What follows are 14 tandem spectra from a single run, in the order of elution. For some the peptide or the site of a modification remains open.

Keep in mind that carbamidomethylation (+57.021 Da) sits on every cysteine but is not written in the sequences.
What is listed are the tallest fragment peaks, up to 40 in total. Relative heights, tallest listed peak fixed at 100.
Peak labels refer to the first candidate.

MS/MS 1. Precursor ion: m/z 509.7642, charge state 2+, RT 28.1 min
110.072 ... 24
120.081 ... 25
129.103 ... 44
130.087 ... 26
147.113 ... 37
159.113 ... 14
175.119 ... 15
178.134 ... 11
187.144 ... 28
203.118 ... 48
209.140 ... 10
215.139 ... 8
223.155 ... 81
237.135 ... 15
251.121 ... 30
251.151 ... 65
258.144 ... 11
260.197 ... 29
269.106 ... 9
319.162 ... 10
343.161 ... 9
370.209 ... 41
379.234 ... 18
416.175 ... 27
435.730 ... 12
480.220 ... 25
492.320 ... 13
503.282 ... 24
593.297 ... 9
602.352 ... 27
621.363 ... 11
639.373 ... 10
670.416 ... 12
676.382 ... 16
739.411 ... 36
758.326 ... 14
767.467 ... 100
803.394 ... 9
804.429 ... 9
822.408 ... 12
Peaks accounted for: y1-H2O (129.103), y6 2+ (370.209), y1 (147.113), y6 (739.411), a2 (251.121), y2 (260.197), b3 (416.175), y5 (602.352), y1-NH3 (130.087), imm F (120.081), internal HVNE (480.220), imm H (110.072), y4 (503.282), b6 (758.326), y7 2+ (435.730), internal VNE (343.161)
Assignment: FMHVNELK at M+1
Certainty: 99%
Theoretical neutral mass: 1016.5113 Da
Bond coverage: 6 of 7
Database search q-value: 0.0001

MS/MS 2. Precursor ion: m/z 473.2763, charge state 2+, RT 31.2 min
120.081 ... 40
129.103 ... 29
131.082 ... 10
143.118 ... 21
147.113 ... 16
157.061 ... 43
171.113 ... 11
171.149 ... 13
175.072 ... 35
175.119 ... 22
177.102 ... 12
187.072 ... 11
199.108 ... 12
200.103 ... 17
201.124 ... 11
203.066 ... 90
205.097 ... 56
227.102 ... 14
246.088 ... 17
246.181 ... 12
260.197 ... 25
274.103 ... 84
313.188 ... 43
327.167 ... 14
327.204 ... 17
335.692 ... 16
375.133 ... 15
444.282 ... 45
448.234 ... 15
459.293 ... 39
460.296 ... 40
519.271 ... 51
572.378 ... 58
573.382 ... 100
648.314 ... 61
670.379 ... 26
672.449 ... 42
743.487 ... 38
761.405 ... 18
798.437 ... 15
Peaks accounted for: y5 M+1 (573.382), b2 (203.066), b3 (274.103), y5 (572.378), internal IAQ (313.188), y4 (459.293), a2 (175.072), y1-H2O (129.103), y2 (260.197), y1 (147.113), b8 (798.437)
Assignment: SDAVIAQIK at M+1
Certainty: 99%
Theoretical neutral mass: 943.5338 Da
Bond coverage: 6 of 8
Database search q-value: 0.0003

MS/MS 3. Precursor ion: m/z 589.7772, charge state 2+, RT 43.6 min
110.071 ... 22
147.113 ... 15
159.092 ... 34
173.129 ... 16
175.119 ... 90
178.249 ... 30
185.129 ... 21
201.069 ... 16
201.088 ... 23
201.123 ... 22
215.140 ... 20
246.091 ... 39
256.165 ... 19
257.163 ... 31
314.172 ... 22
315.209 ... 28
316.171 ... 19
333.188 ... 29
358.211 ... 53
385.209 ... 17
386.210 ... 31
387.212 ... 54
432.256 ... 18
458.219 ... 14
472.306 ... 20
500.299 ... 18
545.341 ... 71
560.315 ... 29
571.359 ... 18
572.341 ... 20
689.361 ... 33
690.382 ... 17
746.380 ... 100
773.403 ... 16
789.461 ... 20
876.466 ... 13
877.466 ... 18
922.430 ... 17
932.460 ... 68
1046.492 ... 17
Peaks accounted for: y7 (746.380), y1 (175.119), y8 (932.460), b2 (246.091), imm W (159.092), y6 (689.361), y3 (333.188), y5 (560.315), y4 (432.256), y9 (1046.492), y8-NH3 2+ (458.219)
Assignment: MNWGEQVASR at M+1
Certainty: 99%
Theoretical neutral mass: 1176.5346 Da
Bond coverage: 8 of 9
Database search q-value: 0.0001
From protein: Hydroxyethylthiazole kinase (thiM, Q2RGX6)
Species: Moorella thermoacetica

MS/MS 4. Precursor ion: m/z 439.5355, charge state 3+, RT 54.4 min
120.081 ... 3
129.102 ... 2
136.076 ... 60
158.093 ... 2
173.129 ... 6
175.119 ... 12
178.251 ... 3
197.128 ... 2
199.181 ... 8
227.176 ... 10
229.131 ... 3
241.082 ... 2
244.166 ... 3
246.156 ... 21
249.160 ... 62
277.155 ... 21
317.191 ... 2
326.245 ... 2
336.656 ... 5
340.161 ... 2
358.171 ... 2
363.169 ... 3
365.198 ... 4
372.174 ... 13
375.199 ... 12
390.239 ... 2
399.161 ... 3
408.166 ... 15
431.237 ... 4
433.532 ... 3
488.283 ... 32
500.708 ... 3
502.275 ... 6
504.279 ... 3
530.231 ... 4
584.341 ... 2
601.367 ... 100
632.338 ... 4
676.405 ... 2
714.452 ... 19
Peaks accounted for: imm Y (136.076), y2 (246.156), y1 (175.119), y5 (502.275), y10 2+ (530.231), y4 (431.237), prec-H2O 3+ (433.532), y2-NH3 (229.131), y1-NH3 (158.093), y3 (317.191)
Assignment: GSIGAYLDANAAR with a calcium ion in place of two protons (+37.947 Da); the site is not settled
Certainty: 75%

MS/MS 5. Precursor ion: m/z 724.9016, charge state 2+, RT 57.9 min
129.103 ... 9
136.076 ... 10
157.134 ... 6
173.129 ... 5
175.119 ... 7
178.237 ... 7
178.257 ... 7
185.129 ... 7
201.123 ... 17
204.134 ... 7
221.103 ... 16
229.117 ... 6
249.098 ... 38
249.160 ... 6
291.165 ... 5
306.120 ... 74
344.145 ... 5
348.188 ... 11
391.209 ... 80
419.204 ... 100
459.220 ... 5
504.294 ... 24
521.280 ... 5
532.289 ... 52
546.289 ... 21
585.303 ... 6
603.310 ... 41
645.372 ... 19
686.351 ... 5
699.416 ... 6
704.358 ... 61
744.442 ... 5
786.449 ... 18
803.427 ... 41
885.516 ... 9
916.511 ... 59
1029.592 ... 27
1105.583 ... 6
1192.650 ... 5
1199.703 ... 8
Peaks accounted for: y8 (786.449), imm Y (136.076), y9 (885.516), y1 (175.119), b2 (185.129), a2 (157.134), y7 (699.416)
Assignment: ALASGYVSSAGPLVR at M+1
Certainty: 90%
Theoretical neutral mass: 1446.7831 Da
Bond coverage: 5 of 14
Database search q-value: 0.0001

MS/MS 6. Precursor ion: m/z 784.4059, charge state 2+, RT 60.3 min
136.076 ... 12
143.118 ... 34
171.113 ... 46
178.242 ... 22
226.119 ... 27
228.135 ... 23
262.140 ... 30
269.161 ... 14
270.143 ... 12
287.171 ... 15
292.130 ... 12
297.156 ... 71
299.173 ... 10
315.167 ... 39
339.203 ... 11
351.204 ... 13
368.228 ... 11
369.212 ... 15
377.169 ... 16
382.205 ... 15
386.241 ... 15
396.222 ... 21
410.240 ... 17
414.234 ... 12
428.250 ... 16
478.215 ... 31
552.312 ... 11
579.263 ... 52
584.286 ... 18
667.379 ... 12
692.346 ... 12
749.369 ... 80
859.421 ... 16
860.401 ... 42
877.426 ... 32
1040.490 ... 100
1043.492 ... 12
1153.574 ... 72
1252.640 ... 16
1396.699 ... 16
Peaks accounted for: y9 (1040.490), y7 (749.369), y10 (1153.574), b4-H2O (297.156), y5 (579.263), b2 (171.113), y8-NH3 (860.401), b4 (315.167), a2 (143.118), y8 (877.426), y4 (478.215), y2 (262.140), b3 (228.135), b5-H2O (396.222), y11 (1252.640), y13 (1396.699), y8-H2O (859.421), y3 (377.169), a4 (287.171), a5 (386.241), b5 (414.234), y6 (692.346), imm Y (136.076), internal YQ (292.130), internal QGL (299.173)
Assignment: VAGSVLYQGLTTDDK at M+1
Certainty: 99%
Theoretical neutral mass: 1565.7937 Da
Bond coverage: 12 of 14
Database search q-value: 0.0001

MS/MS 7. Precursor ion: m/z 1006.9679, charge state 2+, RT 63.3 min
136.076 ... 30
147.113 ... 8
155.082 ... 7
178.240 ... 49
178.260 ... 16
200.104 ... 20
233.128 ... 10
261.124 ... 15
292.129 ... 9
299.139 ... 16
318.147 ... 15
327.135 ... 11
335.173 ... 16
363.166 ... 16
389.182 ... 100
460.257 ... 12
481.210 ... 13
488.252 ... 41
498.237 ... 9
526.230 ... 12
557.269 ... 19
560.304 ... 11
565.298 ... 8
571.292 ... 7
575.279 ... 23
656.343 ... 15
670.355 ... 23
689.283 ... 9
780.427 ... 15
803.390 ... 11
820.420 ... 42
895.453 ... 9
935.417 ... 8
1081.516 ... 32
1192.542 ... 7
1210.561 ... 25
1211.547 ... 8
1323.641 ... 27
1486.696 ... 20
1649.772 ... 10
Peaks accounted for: y10 (1081.516), imm Y (136.076), y12 (1323.641), y11 (1210.561), b3 (200.104), y13 (1486.696), a4 (335.173), b4 (363.166), y7 (780.427), b5 (526.230), y14 (1649.772), a5 (498.237), y8 (895.453), y5 (565.298), y1 (147.113), y11-H2O (1192.542)
Assignment: GAAYYYLEGEDSKGDFVK at M+1
Certainty: 99%
Theoretical neutral mass: 2010.9211 Da
Bond coverage: 10 of 17
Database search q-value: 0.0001

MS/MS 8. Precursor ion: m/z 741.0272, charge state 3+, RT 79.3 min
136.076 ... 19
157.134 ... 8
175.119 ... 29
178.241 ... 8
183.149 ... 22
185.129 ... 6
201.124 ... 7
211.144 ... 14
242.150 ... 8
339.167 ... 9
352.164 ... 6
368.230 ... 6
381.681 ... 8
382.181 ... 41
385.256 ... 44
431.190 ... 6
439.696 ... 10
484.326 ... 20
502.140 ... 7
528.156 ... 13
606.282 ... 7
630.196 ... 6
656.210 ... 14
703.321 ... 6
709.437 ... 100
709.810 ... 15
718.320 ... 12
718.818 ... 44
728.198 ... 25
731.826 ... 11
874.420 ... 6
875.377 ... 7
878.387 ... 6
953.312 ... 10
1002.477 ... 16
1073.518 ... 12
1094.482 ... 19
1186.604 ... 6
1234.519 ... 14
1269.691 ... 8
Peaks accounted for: y1 (175.119), imm Y (136.076), y9 (1002.477), y10 (1073.518), b3 (242.150), a2 (157.134), b2 (185.129), y11 (1186.604), y7 (874.420)
Assignment: LAGLEEEYELAGAEYQHAAR at M+1
Certainty: 90%
Theoretical neutral mass: 2219.0495 Da
Bond coverage: 7 of 19
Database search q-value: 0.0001

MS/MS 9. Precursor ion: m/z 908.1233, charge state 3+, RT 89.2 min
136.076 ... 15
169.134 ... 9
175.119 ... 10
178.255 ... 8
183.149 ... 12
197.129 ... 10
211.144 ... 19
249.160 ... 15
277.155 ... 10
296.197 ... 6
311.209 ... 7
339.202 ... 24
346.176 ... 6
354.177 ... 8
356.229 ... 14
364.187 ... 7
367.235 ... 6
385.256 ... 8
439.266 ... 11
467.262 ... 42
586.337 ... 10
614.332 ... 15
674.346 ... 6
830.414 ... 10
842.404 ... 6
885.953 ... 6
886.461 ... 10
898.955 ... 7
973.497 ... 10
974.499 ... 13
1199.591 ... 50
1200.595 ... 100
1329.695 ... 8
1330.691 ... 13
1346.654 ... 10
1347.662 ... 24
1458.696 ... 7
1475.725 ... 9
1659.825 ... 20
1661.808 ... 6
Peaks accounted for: internal VAAP (339.202), y14 (1659.825), imm Y (136.076), a2 (249.160), y1 (175.119), b2 (277.155), y14 2+ (830.414), y7 (886.461), y3 (385.256), b3 (364.187), internal PVVA (367.235), internal PVV (296.197), b3-H2O (346.176)
Assignment: YLSMEPVVAAPEAEYAIKEEDLPR at M+2
Certainty: 90%
Theoretical neutral mass: 2719.3415 Da
Bond coverage: 6 of 23
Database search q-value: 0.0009

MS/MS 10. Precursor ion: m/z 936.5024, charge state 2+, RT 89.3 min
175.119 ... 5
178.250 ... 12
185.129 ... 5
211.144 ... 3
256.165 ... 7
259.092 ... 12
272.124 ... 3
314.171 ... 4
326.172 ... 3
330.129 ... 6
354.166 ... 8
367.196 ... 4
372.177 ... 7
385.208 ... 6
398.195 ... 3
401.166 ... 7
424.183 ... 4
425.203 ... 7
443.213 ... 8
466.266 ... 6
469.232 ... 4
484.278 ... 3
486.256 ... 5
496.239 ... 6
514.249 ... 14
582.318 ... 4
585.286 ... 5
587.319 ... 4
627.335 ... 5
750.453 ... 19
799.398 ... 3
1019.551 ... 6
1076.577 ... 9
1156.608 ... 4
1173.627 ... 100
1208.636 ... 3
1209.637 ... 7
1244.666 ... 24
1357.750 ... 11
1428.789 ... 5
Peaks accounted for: y11 (1173.627), y12 (1244.666), y6 (750.453), b5 (514.249), b2 (259.092), y13 (1357.750), y10 (1076.577), b3-H2O (354.166), b4 (443.213), b4-H2O (425.203), b3 (372.177), internal IAA (256.165), b5-H2O (496.239), y9 (1019.551), internal EIAA (385.208), y1 (175.119), y14 (1428.789), internal IA (185.129), a5 (486.256), b6 (627.335), y11 2+ (587.319), internal PGPGD (424.183), internal EIA (314.171), y11-NH3 (1156.608)
Assignment: EEIAALAPGPGDYVLVTR at M+1
Certainty: 99%
Theoretical neutral mass: 1869.9836 Da
Bond coverage: 10 of 17
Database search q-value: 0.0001

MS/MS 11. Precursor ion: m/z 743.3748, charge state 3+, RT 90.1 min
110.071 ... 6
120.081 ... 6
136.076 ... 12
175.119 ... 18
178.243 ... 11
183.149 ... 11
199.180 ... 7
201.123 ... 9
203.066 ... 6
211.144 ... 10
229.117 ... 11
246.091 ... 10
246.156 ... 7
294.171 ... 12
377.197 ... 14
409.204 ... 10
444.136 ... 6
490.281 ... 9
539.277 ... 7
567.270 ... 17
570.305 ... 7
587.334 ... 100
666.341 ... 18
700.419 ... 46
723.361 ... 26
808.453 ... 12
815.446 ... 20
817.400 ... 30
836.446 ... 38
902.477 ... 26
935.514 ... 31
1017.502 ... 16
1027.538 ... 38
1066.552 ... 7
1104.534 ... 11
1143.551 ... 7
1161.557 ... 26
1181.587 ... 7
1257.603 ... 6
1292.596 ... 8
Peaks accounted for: y5 (587.334), y6 (700.419), b8 (836.446), b9 (935.514), y8 (902.477), b7 (723.361), y11 (1161.557), y7 (815.446), y1 (175.119), b6 (666.341), b5 (567.270), y9 (1017.502), y3 (377.197), y5 2+ (294.171), a8 (808.453), y10 (1104.534), internal LP-CO (183.149), internal DL (229.117), internal LP (211.144), b2 (246.091), internal DL-CO (201.123), y4 (490.281), y12 (1292.596), y11-H2O (1143.551), y5-NH3 (570.305), b10 (1066.552), a5 (539.277), y2 (246.156), imm H (110.071), internal SD (203.066)
Assignment: MNLAHVGIVMGSDSDLPIMAR at M+1
Certainty: 99%
Theoretical neutral mass: 2226.0959 Da
Bond coverage: 17 of 20
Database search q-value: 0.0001
From protein: N5-carboxyaminoimidazole ribonucleotide mutase (purE, Q2RGU0)
Species: Moorella thermoacetica

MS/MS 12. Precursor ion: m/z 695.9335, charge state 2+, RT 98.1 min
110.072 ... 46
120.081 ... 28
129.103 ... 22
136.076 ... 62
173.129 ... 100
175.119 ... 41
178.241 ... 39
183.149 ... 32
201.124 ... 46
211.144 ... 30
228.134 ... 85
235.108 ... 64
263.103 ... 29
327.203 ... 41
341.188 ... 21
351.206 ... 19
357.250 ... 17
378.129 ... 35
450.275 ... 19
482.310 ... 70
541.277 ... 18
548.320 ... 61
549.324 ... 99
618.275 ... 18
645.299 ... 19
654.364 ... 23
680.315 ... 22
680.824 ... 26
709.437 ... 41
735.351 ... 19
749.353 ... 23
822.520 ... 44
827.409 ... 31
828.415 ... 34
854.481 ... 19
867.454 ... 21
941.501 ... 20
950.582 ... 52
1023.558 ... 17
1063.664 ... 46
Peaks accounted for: b2 (228.134), y4 (482.310), y8 (950.582), y9 (1063.664), y7 (822.520), b3 (327.203), y6 (709.437), y1 (175.119)
Assignment: LNVLQINLPPLR at M+1
Certainty: 99%
Theoretical neutral mass: 1388.8504 Da
Bond coverage: 7 of 11
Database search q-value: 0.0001

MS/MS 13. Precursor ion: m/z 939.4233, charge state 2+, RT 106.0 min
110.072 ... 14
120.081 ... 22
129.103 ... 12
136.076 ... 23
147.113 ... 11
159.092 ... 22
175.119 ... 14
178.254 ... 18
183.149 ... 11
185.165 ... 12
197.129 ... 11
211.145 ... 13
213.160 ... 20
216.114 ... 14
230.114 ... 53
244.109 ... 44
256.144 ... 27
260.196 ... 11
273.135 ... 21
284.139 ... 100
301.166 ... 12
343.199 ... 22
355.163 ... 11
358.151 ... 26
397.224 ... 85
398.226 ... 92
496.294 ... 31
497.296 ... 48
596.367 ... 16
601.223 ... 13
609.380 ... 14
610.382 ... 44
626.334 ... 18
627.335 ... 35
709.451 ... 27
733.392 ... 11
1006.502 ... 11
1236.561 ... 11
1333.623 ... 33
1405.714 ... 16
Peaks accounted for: b2 (244.109), y11 (1333.623), b3 (358.151), imm Y (136.076), imm F (120.081), imm W (159.092), a2 (216.114), y1-H2O (129.103), y10 (1236.561), internal PAGE (355.163), y1 (147.113), y2 (260.196), y5 (733.392)
Assignment: GWNWPAGEMDFYYLK at M+1
Certainty: 99%
Theoretical neutral mass: 1875.8290 Da
Bond coverage: 7 of 14
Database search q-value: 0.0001

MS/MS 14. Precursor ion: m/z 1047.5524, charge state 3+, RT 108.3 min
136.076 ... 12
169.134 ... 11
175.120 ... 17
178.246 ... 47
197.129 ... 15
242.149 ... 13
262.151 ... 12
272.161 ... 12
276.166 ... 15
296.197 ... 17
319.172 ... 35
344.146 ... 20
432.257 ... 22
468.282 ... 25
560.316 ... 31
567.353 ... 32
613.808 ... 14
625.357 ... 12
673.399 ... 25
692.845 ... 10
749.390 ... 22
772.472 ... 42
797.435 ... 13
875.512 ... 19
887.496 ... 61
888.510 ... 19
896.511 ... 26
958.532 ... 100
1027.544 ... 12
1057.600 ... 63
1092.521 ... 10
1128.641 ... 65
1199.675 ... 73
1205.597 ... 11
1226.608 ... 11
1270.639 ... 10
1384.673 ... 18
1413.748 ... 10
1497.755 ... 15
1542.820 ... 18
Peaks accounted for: y9 (958.532), y12 (1199.675), y11 (1128.641), y10 (1057.600), y8 (887.496), y7 (772.472), y3 (319.172), b6 (567.353), y5 (560.316), b9 (896.511), b5 (468.282), y6 (673.399), y4 (432.257), internal VED (344.146), b13 (1384.673), y15 (1542.820), y1 (175.120), internal PVV (296.197), internal PV (197.129), b14 (1497.755), internal LQ (242.149), b8 (797.435), b10 (1027.544), internal PVVTEV (625.357), y2 (262.151), b3 (272.161), internal PV-CO (169.134), b12 (1270.639)
Assignment: TGLPVVTEVMDQNLVEDVAAVADVLQIGSR at M+2
Certainty: 99%
Theoretical neutral mass: 3137.6278 Da
Bond coverage: 22 of 29
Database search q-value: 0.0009
From protein: 3-deoxy-D-arabinoheptulosonate-7-phosphate synthase (Moth_1335, Q2RIU1)
Species: Moorella thermoacetica

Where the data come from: The sample comes from Moorella thermoacetica ATCC 39073. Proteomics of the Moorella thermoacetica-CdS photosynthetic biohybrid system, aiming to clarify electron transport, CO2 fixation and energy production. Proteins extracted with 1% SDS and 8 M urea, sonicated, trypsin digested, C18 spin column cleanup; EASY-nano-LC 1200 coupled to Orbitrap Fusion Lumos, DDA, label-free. Experimental condition: strain: ATCC 39073. The protein sample was treated with trypsin for digestion. Mass spectrometer: Orbitrap Fusion Lumos. Fragmentation method: HCD.